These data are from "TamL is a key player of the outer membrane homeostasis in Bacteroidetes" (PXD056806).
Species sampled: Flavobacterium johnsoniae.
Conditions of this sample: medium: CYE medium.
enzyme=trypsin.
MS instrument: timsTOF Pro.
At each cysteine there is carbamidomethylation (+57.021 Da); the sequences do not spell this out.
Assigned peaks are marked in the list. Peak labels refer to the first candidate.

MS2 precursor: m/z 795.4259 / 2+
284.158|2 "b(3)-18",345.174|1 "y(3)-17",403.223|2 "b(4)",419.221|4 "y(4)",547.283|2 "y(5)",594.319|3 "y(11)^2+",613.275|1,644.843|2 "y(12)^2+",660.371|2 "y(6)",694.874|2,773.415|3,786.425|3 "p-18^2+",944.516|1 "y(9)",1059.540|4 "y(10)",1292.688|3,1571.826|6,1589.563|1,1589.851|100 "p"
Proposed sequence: TTVTKDGLNLQGTNK (99%)
PTMs: none; Precursor mass error: -3.0 ppm; Backbone bonds with an ion: 7 of 14; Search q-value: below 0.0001